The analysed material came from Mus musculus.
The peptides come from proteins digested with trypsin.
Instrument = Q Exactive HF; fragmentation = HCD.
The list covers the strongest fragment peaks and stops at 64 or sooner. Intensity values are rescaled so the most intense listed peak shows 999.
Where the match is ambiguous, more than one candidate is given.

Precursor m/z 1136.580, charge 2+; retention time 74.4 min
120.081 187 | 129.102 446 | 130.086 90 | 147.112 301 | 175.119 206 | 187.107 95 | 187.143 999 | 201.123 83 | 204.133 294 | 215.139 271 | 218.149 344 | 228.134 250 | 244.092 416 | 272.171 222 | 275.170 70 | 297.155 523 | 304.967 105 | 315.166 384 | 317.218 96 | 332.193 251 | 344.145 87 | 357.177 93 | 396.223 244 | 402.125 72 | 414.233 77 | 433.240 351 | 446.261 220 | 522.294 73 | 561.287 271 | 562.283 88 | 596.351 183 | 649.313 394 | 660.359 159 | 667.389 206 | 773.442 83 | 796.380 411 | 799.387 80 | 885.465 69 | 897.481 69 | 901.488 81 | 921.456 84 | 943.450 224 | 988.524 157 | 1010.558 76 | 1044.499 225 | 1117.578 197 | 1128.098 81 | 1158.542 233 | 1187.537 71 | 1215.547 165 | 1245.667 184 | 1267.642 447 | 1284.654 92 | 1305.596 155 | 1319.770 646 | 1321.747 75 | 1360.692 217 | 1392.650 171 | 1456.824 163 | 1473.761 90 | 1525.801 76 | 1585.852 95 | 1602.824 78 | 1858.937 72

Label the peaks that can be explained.
m/z 129.10: y1-H2O
m/z 130.09: y1-NH3
m/z 147.11: y1
m/z 201.12: y2-NH3
m/z 218.15: y2
m/z 228.13: b3
m/z 297.16: b4-H2O
m/z 315.17: b4
m/z 317.22: y3
m/z 344.15: internal VDE
m/z 396.22: b5-H2O
m/z 414.23: b5
m/z 446.26: y4
m/z 561.29: y5
m/z 660.36: y6
m/z 773.44: y7
m/z 799.39: b8
m/z 901.49: y9
m/z 921.46: y17-NH3^2
m/z 988.52: y10
m/z 1117.58: y11
m/z 1245.67: y12
m/z 1284.65: b12
m/z 1360.69: y13
m/z 1473.76: y14
m/z 1602.82: y15
m/z 1858.94: y17

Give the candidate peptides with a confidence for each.
GAVSVQQELDKESGALVDEVAK - 99%